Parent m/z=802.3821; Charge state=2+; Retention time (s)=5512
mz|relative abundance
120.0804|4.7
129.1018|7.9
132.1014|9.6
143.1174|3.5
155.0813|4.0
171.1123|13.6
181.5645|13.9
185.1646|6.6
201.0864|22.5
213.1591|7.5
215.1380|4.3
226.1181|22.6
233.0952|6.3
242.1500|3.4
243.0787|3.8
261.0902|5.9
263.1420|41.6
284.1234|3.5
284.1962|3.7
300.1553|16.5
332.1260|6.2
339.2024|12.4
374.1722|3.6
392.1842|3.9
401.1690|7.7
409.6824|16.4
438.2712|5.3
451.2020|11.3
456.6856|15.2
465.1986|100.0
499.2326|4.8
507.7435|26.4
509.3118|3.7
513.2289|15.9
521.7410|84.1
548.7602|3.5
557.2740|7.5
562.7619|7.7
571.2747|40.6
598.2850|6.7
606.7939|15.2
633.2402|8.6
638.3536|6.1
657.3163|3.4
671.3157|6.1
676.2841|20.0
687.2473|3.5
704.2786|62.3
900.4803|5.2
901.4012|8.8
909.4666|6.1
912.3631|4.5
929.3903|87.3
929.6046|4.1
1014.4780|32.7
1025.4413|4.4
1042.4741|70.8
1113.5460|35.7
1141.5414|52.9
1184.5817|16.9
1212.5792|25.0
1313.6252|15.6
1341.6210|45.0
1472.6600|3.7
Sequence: C(cam)DRSNAPQIVAEML, 0.99
Modified residues: carbamidomethylation on C1 | Molecular formula: C65H110N20O23S2 | Matched intensity: 88% | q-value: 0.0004 | Source protein: AP-2 complex subunit alpha-2 (AP2A2, O94973) | Residues: 396-409 | Species: Homo sapiens | Neutral mass: 1602.750 Da | Order not fixed by the main ion series: C1-N5
Fragment ions: y1 (132.1014) | y2 (263.1420) | y3 (392.1842) | y8 (900.4803) | b5 (633.2402) | b6 (704.2786) | b7^2 (401.1690) | b8 (929.3903) | b8^2 (465.1986) | b9 (1042.4741) | b9^2 (521.7410) | b10 (1141.5414) | b10^2 (571.2747) | b11 (1212.5792) | b11^2 (606.7939) | b12 (1341.6210) | b12^2 (671.3157) | b13 (1472.6600) | y3-H2O (374.1722) | b6-NH3 (687.2473) | b8-NH3 (912.3631) | b8-NH3^2 (456.6856) | b9-NH3 (1025.4413) | b9-NH3^2 (513.2289) | b10-NH3^2 (562.7619) | b11-NH3^2 (598.2850) | a6 (676.2841) | a9 (1014.4780) | a10 (1113.5460) | a11 (1184.5817) | a12 (1313.6252) | int VA-CO (143.1174) | int VA (171.1123) | int IV-CO (185.1646) | int AE (201.0864) | int IV (213.1591) | int PQ (226.1181) | int EM-CO (233.0952) | int QI (242.1500) | int EM-H2O (243.0787) | int EM (261.0902) | int IVA (284.1962) | int VAE (300.1553) | int AEM (332.1260) | int PQI (339.2024) | int PQIV (438.2712) | int PQIVA (509.3118) | int PQIVAE (638.3536)

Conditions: Derived from Homo sapiens. Protein digestion was performed with chymotrypsin. These are HCD spectra acquired on Orbitrap Eclipse.